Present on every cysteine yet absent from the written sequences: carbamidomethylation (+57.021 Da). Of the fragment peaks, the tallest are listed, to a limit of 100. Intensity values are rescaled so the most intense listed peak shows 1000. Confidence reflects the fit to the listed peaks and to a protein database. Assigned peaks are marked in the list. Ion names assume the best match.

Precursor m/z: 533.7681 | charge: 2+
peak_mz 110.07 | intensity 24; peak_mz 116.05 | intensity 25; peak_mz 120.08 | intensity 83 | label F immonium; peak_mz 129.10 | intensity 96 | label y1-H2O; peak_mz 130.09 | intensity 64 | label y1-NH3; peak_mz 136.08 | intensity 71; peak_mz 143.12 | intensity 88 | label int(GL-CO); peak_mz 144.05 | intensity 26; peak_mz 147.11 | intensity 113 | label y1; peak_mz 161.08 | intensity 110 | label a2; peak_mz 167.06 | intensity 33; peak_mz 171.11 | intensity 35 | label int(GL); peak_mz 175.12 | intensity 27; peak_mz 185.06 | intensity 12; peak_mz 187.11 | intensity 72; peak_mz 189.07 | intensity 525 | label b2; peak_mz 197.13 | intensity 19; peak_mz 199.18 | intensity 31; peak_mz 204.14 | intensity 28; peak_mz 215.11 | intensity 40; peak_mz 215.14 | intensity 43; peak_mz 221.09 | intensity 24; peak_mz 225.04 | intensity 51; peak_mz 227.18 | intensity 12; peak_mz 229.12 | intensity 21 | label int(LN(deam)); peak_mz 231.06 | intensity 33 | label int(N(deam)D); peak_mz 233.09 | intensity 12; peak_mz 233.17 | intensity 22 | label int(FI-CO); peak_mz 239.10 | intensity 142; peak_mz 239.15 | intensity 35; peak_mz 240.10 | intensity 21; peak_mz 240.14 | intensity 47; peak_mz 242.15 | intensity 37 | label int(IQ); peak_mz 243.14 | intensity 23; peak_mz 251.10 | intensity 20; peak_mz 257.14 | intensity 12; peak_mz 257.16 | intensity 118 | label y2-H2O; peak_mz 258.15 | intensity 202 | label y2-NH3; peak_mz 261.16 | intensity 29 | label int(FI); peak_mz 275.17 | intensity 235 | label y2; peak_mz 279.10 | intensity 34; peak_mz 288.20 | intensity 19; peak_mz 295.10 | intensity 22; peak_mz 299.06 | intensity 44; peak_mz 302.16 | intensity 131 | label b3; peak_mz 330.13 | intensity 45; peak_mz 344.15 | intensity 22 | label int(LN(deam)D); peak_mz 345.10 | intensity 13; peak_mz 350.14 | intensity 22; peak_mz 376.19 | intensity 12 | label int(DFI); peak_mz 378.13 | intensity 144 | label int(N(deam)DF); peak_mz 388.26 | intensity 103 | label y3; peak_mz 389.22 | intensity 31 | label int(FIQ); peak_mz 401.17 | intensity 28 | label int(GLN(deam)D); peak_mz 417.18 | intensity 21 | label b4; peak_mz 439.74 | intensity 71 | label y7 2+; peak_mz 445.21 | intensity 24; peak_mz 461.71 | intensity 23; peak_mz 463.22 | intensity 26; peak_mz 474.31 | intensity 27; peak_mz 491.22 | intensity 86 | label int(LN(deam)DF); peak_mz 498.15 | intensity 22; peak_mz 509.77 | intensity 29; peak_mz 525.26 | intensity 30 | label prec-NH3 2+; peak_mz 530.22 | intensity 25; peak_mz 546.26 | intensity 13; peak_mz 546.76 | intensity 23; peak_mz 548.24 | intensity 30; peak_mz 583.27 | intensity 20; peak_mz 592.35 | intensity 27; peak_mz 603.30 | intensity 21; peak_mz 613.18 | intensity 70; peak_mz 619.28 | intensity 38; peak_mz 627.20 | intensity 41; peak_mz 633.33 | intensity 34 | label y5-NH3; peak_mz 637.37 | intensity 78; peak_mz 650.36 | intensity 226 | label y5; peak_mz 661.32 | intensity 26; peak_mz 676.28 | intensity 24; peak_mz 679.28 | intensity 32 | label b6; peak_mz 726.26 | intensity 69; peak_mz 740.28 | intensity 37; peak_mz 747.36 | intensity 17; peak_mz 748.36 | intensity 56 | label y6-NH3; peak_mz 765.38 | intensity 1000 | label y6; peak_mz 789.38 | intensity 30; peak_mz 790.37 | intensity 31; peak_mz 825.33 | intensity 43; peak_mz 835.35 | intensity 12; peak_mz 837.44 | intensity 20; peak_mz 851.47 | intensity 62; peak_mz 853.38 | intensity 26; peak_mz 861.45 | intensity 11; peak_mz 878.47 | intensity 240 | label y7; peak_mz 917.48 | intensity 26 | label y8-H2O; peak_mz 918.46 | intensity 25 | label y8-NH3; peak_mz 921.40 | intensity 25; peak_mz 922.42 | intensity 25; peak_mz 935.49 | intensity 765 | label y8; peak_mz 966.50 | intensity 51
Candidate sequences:
#1 MGLN(deam)DFIQK (confidence 99%)
Formula: C47H75N11O15S
Calculated monoisotopic mass: 1065.5165 Da
Backbone bonds with an ion: 7 of 8
Source protein: Serine/threonine-protein kinase Sgk1 (SGK1, O00141)
Position in protein: 33-41
Order not fixed by the main ion series: D5-F6

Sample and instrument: The sample was sourced from Homo sapiens. Enzyme used for proteolysis: trypsin. MS2 fragmentation method: HCD.